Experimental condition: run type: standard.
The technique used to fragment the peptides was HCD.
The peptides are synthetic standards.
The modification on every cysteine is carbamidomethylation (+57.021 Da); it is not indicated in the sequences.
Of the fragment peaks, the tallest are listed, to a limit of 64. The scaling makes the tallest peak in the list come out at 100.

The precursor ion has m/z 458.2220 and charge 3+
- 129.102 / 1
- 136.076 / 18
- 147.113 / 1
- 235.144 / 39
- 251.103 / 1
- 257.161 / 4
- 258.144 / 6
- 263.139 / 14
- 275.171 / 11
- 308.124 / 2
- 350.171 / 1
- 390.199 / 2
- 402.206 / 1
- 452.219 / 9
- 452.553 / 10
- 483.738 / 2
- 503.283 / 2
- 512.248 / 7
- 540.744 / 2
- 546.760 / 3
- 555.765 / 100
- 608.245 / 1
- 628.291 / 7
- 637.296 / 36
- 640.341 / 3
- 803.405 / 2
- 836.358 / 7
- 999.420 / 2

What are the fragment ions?
y1	147.113
y2	275.171
y3	390.199
y4	503.283
y5	640.341
y6	803.405
y6²⁺	402.206
y7²⁺	483.738
y8²⁺	512.248
y9²⁺	555.765
y10²⁺	637.296
b2	263.139
b3	350.171
y1-H2O	129.102
y2-H2O	257.161
y2-NH3	258.144
y9-H2O²⁺	546.760
y10-H2O²⁺	628.291
b9-H2O²⁺	540.744
a2	235.144
prec-H2O³⁺	452.219
internal YS	251.103
internal YSG	308.124
imm Y	136.076
prec-H2O³⁺ M+1	452.553

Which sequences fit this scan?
{"VYSGYYHLDQK": 0.99}